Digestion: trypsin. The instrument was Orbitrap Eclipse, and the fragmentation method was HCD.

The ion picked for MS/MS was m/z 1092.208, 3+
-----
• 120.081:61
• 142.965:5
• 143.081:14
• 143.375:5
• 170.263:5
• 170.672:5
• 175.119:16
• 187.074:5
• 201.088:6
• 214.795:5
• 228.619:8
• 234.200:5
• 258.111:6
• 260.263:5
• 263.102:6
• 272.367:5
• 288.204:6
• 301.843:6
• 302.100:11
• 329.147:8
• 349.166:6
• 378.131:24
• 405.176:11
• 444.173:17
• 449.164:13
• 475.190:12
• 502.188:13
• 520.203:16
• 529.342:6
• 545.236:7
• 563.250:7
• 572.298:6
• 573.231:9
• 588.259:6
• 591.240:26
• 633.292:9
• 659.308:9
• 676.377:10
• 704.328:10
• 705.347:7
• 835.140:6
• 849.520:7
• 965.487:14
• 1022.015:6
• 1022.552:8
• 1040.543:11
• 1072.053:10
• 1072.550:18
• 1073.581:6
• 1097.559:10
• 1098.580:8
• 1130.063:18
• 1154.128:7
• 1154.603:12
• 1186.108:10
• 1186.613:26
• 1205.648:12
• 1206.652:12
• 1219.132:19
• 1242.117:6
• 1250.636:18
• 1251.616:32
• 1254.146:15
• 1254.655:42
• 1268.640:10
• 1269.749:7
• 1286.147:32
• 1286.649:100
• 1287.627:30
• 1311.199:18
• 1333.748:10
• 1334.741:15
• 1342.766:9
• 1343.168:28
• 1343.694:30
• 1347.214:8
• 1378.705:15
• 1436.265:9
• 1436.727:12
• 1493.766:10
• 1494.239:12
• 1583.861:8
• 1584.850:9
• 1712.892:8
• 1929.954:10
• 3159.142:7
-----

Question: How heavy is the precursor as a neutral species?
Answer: Evaluating 3 × (m/z − 1.00728) gives 3273.602 Da.

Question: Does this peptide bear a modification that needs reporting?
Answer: Yes, it has oxidation on M25.

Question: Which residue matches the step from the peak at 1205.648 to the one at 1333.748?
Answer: The gap amounts to 128.100; the matching residue is lysine (K) at residue mass 128.095.

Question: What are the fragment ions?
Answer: 120.081 F immonium | 143.081 b2 | 175.119 y1 | 288.204 y2 | 302.100 internal DDA | 378.131 internal FDD | 405.176 b4 | 449.164 internal AFDD | 502.188 b5-H2O | 520.203 b5 | 529.342 y4 | 563.250 a6 | 573.231 b6-H2O | 591.240 b6 | 676.377 y5 | 704.328 b7 | 1072.053 y18++ | 1072.550 y18++ iso1 | 1186.108 y20++ | 1186.613 y20++ iso1 | 1205.648 y10 | 1206.652 y10 iso1 | 1242.117 y21-NH3++ | 1250.636 y21++ | 1254.146 y22-CH4SO++ | 1254.655 y22-CH4SO++ iso1 | 1269.749 y11-CH4SO | 1286.147 y22++ | 1333.748 y11 | 1334.741 y11 iso1 | 1583.861 y13 | 1712.892 y14

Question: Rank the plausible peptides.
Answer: AAFDDAIAELDTLSEESYKDSTLIM[Oxidation]QLLR (99%)